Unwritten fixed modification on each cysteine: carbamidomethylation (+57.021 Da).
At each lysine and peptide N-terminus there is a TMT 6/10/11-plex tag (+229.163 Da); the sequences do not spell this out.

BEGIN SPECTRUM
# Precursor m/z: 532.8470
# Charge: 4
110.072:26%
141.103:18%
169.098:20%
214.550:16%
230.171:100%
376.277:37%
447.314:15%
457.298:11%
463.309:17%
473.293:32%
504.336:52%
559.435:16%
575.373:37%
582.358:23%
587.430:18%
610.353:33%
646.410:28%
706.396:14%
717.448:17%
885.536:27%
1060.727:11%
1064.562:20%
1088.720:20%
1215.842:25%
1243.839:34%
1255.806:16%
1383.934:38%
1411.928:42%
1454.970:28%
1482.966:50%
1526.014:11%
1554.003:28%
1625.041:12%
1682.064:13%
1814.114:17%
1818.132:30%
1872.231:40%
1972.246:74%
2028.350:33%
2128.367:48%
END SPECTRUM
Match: KAAPVPSKSQAK (0.90)
Chemical formula: C85[13C]16H174N20[15N]4O24; Monoisotopic mass: 2127.3551 Da; Mass error: +1.8 ppm; Matched intensity: 28%; Protein's organism: Homo sapiens; Measured neutral mass: 2127.359 Da; Residues the ladder does not order: A2-S9
Ion assignments: 230.171 = cleaved tag | 376.277 = y(1) | 447.314 = y(2) | 559.435 = a(1) | 575.373 = y(3) | 587.430 = b(1) | 1526.014 = a(9) | 1554.003 = b(9) | 1682.064 = b(10) | 2128.367 = prec

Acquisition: The sample comes from Homo sapiens. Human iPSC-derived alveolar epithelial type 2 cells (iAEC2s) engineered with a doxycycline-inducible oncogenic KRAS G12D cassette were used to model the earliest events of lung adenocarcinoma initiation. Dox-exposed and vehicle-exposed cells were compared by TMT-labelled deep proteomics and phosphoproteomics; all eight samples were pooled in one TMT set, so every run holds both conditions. Recorded for this sample: strain: iPSC line with NKX2-1 GFP and SFTPC tdTomato reporters; material: iPSC-derived alveolar epithelial type 2 cells; genotype: doxycycline-inducible KRAS G12D in AAVS1; extract: whole proteome; tmt mix: doxycycline vs vehicle. Enzymatic digestion was performed using trypsin. MS used: Q Exactive HF-X. Fragment peaks have been charge-reduced to 1+ wherever their charge could be determined.